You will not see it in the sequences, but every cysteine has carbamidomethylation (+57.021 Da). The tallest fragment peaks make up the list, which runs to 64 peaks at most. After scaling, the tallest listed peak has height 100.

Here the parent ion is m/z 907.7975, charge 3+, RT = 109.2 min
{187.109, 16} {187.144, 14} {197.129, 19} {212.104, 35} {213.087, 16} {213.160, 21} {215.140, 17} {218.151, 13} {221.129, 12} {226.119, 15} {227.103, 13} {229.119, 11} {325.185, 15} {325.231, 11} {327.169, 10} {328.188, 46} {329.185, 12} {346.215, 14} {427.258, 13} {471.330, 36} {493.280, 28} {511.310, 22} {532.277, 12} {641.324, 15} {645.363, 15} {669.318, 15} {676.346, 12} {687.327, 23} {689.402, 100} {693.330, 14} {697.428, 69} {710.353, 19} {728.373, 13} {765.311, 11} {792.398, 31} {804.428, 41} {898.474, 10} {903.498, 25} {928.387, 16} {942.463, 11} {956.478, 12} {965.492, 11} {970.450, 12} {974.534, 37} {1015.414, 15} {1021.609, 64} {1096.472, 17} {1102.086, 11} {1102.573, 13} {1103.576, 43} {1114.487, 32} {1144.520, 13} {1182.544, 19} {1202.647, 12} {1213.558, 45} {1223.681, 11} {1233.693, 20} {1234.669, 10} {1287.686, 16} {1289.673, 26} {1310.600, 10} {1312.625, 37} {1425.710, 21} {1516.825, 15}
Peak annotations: 218.15 y2 +AK, 493.28 y4 +FQ, 689.40 y6 +PV, 804.43 y7 +D, 903.50 y8 +V, 974.53 y9 +A, 1103.58 y10 +E, 1202.65 y11 +V, 1289.67 y12 +S, 213.16 b2 +VI, 328.19 b3 +D, 427.26 b4 +V, 645.36 b6 +FA, 792.40 b7 +M[Oxidation], 329.19 y3-NH3, 327.17 internal-PQT
Rank 1: VIDVFAM[Oxidation]PQTGTGVSVEAVDPVFQAK
Reliability: 99%
Mods: oxidation on M7; Calculated monoisotopic mass: 2720.3731 Da; Mass error: -0.9 ppm; Intensity explained: 34%; Protein match: 26S proteasome non-ATPase regulatory subunit 14 (692958, Q2F5N7); Organism: Bombyx mori

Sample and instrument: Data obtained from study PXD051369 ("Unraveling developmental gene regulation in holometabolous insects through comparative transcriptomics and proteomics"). Species: Bombyx mori. Recorded for this sample: material: whole animal; time: pupa, day 3 post-pupation; stage: pupa. Digestion protease: trypsin. The instrument was Orbitrap Exploris 480, and the fragmentation method was HCD.